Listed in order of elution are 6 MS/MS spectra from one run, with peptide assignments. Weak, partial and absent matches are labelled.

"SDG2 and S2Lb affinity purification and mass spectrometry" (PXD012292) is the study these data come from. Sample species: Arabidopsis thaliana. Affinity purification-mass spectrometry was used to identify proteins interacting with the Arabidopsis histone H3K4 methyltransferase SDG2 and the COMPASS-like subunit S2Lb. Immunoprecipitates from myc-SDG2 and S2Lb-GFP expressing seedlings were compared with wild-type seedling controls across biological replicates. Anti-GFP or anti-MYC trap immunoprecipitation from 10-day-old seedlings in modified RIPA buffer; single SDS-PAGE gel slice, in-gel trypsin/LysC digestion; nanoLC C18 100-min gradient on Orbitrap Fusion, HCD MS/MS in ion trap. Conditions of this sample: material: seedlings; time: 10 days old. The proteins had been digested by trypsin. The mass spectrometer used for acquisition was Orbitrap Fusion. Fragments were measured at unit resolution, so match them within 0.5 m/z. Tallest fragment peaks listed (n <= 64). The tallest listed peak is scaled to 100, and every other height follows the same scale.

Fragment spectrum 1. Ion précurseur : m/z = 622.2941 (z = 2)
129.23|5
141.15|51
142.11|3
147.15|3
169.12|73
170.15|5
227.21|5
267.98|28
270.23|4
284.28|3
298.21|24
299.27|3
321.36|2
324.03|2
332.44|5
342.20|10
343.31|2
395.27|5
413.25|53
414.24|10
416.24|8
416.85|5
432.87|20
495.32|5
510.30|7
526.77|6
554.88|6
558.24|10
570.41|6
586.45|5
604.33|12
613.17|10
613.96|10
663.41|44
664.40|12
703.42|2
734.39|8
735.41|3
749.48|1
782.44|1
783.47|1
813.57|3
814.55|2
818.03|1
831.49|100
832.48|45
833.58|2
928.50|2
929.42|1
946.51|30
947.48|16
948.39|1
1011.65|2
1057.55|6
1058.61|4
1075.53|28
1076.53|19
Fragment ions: y1 +K at 147.15, y5 at 495.32, y7 +PA at 663.41, y7++ at 332.44, y8 +A at 734.39, y9 +P at 831.49, y9++ at 416.24, y10 +D at 946.51, y11 +E at 1075.53, b2 +[Delta:H(2)C(2)]-AA at 169.12, b3 +E at 298.21, b4 +D at 413.25, b5 +P at 510.30, b8 +APA at 749.48, y1-H2O at 129.23, y9-H2O at 813.57, y10-H2O at 928.50, y11-H2O at 1057.55, b4-H2O at 395.27, a2 at 141.15, a3 at 270.23, precursor-H2O++ at 613.17, b4 M+1 at 414.24, y7 M+1 at 664.40, y8 M+1 at 735.41, y9 M+1 at 832.48, y10 M+1 at 947.48, y11 M+1 at 1076.53
Putative peptide: [Delta:H(2)C(2)]-AAEDPAPASSSSK
Posterior probability: 0.85
Other candidates: something unlisted (confidence 0.15)
PTMs: an acetaldehyde adduct on the N-terminus
Theoretical neutral mass: 1242.5728 Da
Mass error: +0.7 ppm

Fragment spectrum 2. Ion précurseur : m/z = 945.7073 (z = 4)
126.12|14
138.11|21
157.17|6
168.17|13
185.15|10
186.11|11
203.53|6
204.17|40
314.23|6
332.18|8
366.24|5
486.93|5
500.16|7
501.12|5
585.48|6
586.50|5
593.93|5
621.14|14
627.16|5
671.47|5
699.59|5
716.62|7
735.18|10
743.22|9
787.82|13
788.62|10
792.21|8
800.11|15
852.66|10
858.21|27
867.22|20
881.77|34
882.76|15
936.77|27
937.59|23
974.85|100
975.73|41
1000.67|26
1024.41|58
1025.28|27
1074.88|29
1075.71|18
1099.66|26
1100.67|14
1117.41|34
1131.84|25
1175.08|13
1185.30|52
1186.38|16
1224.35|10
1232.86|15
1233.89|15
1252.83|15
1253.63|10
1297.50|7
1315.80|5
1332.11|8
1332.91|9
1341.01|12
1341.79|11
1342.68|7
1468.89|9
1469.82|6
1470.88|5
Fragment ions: y5 at 585.48, y15++ at 881.77, y17++ +SV at 974.85, y18++ +V at 1024.41, y24++ at 1341.01, b2 +LA at 185.15, b3 +E at 314.23, b10 at 1099.66, b11++ +S at 593.93, b12 +E at 1315.80, b16++ at 867.22, y13-NH3 at 1468.89, y22-H2O++ at 1224.35, y24-H2O++ at 1332.11, a2 at 157.17, b9 or b19-H2O++ at 1000.67, b10 M+1 at 1100.67, y13-NH3 M+1 at 1469.82
Putative peptide: LAETQDKDVVSEDSNTVSVYNQWTAPQ[Deamidated]TSGQRPK
Posterior probability: 0.50
Other candidates: LAETQDKDVVSEDSNTVSVYN[Deamidated]QWTAPQTSGQRPK (confidence 0.20); LAETQDKDVVSEDSNTVSVYNQWTAPQTSGQ[Deamidated]RPK (confidence 0.15); LAETQDKDVVSEDSNTVSVYNQ[Deamidated]WTAPQTSGQRPK (confidence 0.10)
Localization is not certain.

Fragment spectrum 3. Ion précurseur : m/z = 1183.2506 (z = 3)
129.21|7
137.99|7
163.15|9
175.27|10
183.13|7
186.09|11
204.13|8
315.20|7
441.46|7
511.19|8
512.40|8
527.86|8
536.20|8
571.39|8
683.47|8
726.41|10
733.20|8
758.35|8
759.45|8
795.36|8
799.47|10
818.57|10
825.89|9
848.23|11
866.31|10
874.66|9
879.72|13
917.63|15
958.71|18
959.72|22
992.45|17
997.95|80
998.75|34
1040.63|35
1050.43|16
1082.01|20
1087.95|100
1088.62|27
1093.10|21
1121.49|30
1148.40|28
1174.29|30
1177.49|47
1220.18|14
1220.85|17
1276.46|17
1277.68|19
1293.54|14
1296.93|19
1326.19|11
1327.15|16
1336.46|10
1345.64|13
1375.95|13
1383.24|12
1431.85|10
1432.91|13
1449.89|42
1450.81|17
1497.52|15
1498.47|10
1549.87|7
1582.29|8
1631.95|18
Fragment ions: y1 +R at 175.27, y5 at 511.19, y8 +SGA at 726.41, y11++ +NTL at 527.86, y18+++ at 571.39, y24++ at 1220.18, y25++ +I at 1276.46, y26++ +V at 1326.19, y27++ +V at 1375.95, y27+++ at 917.63, y28++ +N at 1432.91, y29++ +E at 1497.52, y31++ +GI at 1582.29, y32+++ +P at 1087.95, y33+++ +T at 1121.49, b2 +AN at 186.09, b5 +TPG at 441.46, b7 +IE at 683.47, b6-H2O at 536.20, b26-H2O++ at 1345.64
Putative peptide: ANTPGIENVVISTHC[Carbamidomethyl]QNDLGLSTANTLSGAHAGAR via the M+1 peak
Posterior probability: 0.75
Other candidates: something unlisted (confidence 0.25)

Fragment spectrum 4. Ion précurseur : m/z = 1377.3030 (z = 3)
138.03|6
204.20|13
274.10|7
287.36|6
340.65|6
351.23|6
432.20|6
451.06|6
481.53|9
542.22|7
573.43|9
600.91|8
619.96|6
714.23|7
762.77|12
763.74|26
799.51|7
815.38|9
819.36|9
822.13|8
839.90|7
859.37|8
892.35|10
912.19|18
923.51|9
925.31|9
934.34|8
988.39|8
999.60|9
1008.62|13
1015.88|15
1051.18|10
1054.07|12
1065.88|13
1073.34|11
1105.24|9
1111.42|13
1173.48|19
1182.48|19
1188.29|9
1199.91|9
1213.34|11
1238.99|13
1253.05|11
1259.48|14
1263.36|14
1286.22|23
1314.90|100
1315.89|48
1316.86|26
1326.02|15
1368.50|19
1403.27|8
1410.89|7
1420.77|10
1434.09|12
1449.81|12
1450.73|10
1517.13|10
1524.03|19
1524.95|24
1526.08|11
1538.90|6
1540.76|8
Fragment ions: y4 at 573.43, y4++ at 287.36, y6 +EL at 815.38, y13 at 1540.76, y27+++ at 988.39, b19++ at 1015.88, b20++ +D at 1073.34, b22++ +TV at 1173.48, b23++ +M at 1238.99
Putative peptide: TETQ[Deamidated]IYRTSSASSGEESKSDTVMLDLPIEGTELHC[Carbamidomethyl]EK
Posterior probability: 0.20
Other candidates: TETQIYRTSSASSGEESKSDTVMLDLPIEGTELHC[Carbamidomethyl]EK via the M+1 peak (confidence 0.10); something unlisted (confidence 0.70)
Deamidation and a 13C precursor both add about 1 Da.

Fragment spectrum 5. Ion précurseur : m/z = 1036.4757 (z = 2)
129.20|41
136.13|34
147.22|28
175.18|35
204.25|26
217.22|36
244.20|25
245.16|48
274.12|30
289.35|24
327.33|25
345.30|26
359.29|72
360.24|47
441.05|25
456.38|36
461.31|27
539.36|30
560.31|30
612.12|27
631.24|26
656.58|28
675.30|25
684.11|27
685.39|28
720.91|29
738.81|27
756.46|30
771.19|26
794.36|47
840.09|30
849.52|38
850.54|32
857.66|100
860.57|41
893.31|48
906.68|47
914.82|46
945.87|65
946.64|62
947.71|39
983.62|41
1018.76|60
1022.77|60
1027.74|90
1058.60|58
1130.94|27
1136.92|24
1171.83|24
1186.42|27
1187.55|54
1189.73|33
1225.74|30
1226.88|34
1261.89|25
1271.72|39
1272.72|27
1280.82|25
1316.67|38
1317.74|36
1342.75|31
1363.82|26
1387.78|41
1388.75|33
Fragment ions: y1 +R at 175.18, y2 +N at 289.35, y4 +TA at 461.31, y5 +V at 560.31, y7 +SM[Oxidation] at 794.36, y9 +TY at 1058.60, y10 +E at 1187.55, y11 +E at 1316.67, y12 +A at 1387.78, y15++ +PTQ at 857.66, y16++ +N at 914.82, b2 +[Delta:H(2)C(2)]-AF at 245.16, b3 +N at 359.29, b4 +P at 456.38, b6 +TQ at 685.39, b7 +A at 756.46, b5-H2O at 539.36, a2 at 217.22, precursor-H2O++ at 1027.74, Y immonium at 136.13, y11 M+1 at 1317.74, y12 M+1 at 1388.75
Putative peptide: [Delta:H(2)C(2)]-AFNPTQAEETYSM[Oxidation]VTANR
Posterior probability: 0.90
PTMs: an acetaldehyde adduct on the N-terminus and oxidation on M13
Theoretical neutral mass: 2070.9317 Da
Mass error: +2.5 ppm
Protein: Photosystem II D2 protein (psbD, P56761)
Residues: 235-252

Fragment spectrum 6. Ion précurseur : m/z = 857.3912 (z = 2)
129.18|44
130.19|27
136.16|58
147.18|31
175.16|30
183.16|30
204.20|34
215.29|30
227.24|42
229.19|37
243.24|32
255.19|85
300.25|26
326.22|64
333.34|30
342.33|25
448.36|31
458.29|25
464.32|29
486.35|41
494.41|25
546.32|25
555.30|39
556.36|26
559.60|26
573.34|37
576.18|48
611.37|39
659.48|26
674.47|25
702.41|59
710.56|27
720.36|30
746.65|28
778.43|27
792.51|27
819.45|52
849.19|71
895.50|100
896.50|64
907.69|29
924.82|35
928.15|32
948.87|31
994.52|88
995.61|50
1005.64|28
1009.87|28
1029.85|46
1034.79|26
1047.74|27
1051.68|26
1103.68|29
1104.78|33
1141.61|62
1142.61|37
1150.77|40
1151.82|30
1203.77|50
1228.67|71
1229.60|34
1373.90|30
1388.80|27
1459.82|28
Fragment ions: y1 +K at 147.18, y2 +G at 204.20, y3 +E at 333.34, y4 +D at 448.36, y5 +Y at 611.37, y6 +V at 710.56, y8 +AN at 895.50, y9 +V at 994.52, y10 +F at 1141.61, y11 +S at 1228.67, y12 +C[Carbamidomethyl] at 1388.80, y13 +A at 1459.82, b2 +[Delta:H(2)C(2)]-LD at 255.19, b3 +A at 326.22, b4 +C[Carbamidomethyl] at 486.35, b5 +S at 573.34, b6 +F at 720.36, b7 +V at 819.45, b10 +ANV at 1103.68, y1-H2O at 129.18, b5-H2O at 555.30, b6-H2O at 702.41, a2 at 227.24, a4 at 458.29, Y immonium at 136.16, y8 M+1 at 896.50, y9 M+1 at 995.61, y10 M+1 at 1142.61, y11 M+1 at 1229.60
Putative peptide: [Delta:H(2)C(2)]-LDAC[Carbamidomethyl]SFVANVYDEGK
Posterior probability: 0.90
PTMs: an acetaldehyde adduct on the N-terminus and carbamidomethylation on C4
Theoretical neutral mass: 1712.7716 Da
Mass error: -2.2 ppm